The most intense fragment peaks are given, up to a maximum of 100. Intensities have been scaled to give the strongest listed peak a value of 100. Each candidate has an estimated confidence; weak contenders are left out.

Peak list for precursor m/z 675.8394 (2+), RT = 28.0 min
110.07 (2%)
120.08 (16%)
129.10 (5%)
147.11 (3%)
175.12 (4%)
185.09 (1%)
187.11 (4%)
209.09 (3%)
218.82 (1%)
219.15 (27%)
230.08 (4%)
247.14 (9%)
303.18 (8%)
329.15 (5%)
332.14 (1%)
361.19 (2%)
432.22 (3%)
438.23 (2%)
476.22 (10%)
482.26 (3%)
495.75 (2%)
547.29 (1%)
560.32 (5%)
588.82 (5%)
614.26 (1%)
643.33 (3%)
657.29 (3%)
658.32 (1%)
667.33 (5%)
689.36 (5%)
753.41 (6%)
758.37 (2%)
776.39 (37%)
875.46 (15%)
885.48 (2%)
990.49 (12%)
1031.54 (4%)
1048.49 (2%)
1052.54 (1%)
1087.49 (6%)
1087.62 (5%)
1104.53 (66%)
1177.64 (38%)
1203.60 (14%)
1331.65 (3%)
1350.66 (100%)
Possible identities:
1. FVNDVSEKEQR (almost certain)
Mods: none
Molecular formula: C57H91N17O21
Calculated mass: 1349.6575 Da
Error: +5.0 ppm
Protein: Src substrate cortactin (CTTN, Q14247)
Taxon: Homo sapiens
Order not shown by the fragments: none
Peak identities:
175.12	y1
303.18	y2
432.22	y3
560.32	y4
689.36	y5
776.39	y6
875.46	y7
438.23	y7^2+
990.49	y8
495.75	y8^2+
1104.53	y9
1203.60	y10
247.14	b2
361.19	b3
476.22	b4
1048.49	b9
1087.49	y9-17
219.15	a2
667.33	precursor-17^2+
1350.66	precursor
187.11	internal-VS
230.08	internal-ND
329.15	internal-VND
120.08	imm. F

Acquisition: Species of origin: Homo sapiens. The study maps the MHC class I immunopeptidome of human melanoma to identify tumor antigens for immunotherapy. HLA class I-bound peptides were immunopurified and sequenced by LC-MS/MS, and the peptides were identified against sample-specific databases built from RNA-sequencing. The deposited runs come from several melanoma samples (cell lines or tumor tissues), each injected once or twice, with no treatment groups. Experimental condition: extract: MHC class I immunoprecipitated peptides. A protease was not used on the sample before the peptides were measured. The peptides were measured on orbitrap.